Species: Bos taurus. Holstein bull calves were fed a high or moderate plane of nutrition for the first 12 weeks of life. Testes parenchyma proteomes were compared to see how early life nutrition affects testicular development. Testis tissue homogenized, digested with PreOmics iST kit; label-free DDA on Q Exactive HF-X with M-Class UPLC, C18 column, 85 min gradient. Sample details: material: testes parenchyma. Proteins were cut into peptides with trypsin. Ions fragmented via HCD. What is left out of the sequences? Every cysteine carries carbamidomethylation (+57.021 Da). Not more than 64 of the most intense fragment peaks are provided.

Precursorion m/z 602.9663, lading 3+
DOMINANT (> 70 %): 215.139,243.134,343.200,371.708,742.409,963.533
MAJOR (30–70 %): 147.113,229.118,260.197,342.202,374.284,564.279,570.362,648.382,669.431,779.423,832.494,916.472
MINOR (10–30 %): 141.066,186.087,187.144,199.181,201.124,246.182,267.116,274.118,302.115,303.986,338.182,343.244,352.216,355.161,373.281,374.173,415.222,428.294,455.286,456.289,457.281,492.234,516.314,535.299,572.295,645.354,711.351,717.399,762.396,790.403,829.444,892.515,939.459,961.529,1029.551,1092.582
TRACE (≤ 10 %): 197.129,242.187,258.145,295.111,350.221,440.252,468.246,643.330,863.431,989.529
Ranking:
- M(+15.99)QLTHQLDLFPEYR, 90%
PTMs: oxidation on M1 | Chemical formula: C81H123N21O24S | Calculated monoisotopic mass: 1805.8771 Da | Matched intensity: 6% | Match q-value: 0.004 | Protein match: TP53RK binding protein (TPRKB, A0ABI0NLU8) | Position in protein: 1-14 | Species: Bos taurus | Stretches of unproven order: M1-L7, P11-E12, Y13-R14
Annotation: y2 = 338.182, y4 = 564.279, y5 = 711.351, y7 = 939.459, b8++ = 492.234